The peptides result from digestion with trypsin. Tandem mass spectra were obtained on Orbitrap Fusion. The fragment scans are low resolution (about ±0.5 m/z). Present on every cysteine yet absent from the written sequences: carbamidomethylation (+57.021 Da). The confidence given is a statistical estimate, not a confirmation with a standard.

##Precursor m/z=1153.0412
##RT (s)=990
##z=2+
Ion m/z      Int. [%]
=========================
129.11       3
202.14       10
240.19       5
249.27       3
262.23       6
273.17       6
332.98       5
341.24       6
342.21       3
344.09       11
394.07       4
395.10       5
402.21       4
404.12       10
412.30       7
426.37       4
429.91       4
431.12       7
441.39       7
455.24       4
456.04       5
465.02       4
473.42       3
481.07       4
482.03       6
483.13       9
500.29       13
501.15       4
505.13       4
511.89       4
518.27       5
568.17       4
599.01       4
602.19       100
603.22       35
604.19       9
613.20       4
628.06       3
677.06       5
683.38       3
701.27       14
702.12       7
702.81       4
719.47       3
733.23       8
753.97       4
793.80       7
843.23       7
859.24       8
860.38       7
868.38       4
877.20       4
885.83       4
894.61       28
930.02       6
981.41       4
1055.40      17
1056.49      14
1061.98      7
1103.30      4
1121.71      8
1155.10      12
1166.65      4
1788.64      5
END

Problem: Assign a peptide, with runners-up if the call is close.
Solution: NSAASSPASSSSSEPVSAVPTAADK (99%)

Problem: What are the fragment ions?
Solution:
ion	m/z
y1-H2O	129.11
b2	202.14
y2	262.23
b3	273.17
y3	332.98
b4	344.09
y4	404.12
b5	431.12
b6-H2O	500.29
y5	505.13
b6	518.27
y6	602.19
y6+i	603.22
y7-H2O	683.38
y7	701.27
y7+i	702.12
b10-NH3	843.23
y9	859.24
y19^2	894.61
y21^2	981.41
y11	1055.40
y11+i	1056.49
b13-H2O	1103.30
y12-H2O	1166.65